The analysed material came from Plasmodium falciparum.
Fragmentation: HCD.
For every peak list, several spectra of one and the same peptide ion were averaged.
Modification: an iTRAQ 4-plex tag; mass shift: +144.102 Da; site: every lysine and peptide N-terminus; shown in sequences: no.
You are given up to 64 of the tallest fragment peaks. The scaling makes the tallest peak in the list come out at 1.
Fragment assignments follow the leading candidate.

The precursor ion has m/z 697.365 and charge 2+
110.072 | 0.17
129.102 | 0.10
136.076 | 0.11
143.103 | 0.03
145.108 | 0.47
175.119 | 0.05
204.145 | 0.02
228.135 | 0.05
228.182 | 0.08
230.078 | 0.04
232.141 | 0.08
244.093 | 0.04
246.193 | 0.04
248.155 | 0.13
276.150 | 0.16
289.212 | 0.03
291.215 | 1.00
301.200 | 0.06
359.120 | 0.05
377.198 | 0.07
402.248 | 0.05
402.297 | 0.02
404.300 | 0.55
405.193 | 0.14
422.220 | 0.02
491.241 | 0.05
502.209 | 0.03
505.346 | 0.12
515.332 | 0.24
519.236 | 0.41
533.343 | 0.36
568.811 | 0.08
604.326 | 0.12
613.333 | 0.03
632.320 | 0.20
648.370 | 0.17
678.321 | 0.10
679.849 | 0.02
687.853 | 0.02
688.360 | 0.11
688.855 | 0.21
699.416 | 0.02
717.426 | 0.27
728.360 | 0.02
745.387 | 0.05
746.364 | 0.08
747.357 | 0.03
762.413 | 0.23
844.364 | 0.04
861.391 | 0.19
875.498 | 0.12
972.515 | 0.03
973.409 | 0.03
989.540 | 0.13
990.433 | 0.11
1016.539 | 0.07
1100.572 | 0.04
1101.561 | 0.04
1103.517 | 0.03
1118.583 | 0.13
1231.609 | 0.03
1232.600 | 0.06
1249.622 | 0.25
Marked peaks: 291.215: y1, 404.300: y2, 533.343: y3, 648.370: y4, 762.413: y5, 875.498: y6, 989.540: y7, 1118.583: y8, 276.150: b1, 405.193: b2, 519.236: b3, 632.320: b4, 746.364: b5, 861.391: b6, 990.433: b7, 1103.517: b8, 515.332: y3-H2O, 745.387: y5-NH3, 972.515: y7-NH3, 1100.572: y8-H2O, 1101.561: y8-NH3, 502.209: b3-NH3, 728.360: b5-H2O, 844.364: b6-NH3, 973.409: b7-NH3, 248.155: a1, 377.198: a2, 491.241: a3, 604.326: a4, 688.360: p-H2O(2+), 688.855: p-NH3(2+), 228.135: internal-NL, 230.078: internal-ND, 244.093: internal-EN, 359.120: internal-NDE, 145.108: whole tag, 747.357: b5 iso1
Interpretation: MENLNDELK - 99%
Chemical formula: C53[13C]6H100N14[15N]2O20S; Theoretical neutral mass: 1392.7163 Da; Matched intensity: 76%; Stretches of unproven order: none